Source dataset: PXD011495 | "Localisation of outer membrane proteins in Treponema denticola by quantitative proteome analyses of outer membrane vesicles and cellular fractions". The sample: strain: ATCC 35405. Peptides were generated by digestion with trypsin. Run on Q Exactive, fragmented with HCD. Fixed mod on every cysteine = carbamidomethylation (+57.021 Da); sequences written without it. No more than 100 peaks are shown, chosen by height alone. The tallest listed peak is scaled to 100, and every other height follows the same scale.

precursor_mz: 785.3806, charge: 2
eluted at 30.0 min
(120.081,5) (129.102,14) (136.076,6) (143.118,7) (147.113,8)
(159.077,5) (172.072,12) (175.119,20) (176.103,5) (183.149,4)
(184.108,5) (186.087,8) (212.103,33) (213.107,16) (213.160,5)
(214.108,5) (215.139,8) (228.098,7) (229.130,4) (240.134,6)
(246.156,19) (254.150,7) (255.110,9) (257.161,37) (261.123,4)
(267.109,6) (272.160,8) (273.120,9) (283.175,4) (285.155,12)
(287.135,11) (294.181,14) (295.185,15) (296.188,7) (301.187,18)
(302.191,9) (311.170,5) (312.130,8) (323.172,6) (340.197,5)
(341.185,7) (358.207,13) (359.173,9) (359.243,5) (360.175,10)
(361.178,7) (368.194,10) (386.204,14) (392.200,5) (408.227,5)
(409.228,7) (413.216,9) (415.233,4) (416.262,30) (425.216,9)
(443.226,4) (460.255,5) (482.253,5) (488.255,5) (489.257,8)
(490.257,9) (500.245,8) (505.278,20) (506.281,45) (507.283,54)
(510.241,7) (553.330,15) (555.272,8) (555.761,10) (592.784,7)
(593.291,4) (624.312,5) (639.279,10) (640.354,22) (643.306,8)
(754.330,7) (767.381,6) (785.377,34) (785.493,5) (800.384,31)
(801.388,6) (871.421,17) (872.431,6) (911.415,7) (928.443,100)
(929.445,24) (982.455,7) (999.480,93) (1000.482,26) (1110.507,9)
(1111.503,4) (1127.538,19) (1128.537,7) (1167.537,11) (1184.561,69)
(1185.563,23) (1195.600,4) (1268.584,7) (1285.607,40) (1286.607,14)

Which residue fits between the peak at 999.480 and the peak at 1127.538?
The gap is 128.058, which matches glutamine (Q), residue mass 128.059.

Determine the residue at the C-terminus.
Arginine (R)

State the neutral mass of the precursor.
By the relation M = (m/z − 1.00728) × 2, M is 1568.747 Da.

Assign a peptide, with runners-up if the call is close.
GGGLTGQAGACSHGIAR [99%]

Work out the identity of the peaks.
159.077 = int(TG); 172.072 = b3; 175.119 = y1; 186.087 = int(GQ); 215.139 = int(LT); 229.130 = y2-NH3; 246.156 = y2; 254.150 = int(GLT-H2O); 257.161 = a4; 272.160 = int(GLT); 285.155 = b4; 287.135 = int(TGQ); 358.207 = a5; 359.243 = y3; 368.194 = b5-H2O; 386.204 = b5; 415.233 = a6; 416.262 = y4; 425.216 = b6-H2O; 443.226 = b6; 500.245 = y10^2+; 555.272 = y11-H2O^2+; 555.761 = y11-NH3^2+; 592.784 = y12^2+; 593.291 = y12^2+ M+1; 624.312 = b8-H2O; 640.354 = y6; 643.306 = y13^2+; 785.377 = parent^2+; 800.384 = y7; 801.388 = y7 M+1; 871.421 = y8; 872.431 = y8 M+1; 911.415 = y9-NH3; 928.443 = y9; 929.445 = y9 M+1; 982.455 = y10-NH3; 999.480 = y10; 1000.482 = y10 M+1; 1110.507 = y11-NH3; 1111.503 = y11-NH3 M+1; 1127.538 = y11; 1128.537 = y11 M+1; 1167.537 = y12-NH3; 1184.561 = y12; 1185.563 = y12 M+1; 1268.584 = y13-NH3; 1285.607 = y13; 1286.607 = y13 M+1

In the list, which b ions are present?
b3, b4, b5 and b6.

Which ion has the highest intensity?
m/z 928.443 is assigned as y9, that is, the last 9 residues (GACSHGIAR), charge 1+.

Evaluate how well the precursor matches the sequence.
Against the calculated m/z of 785.3812, the error is -0.7 ppm.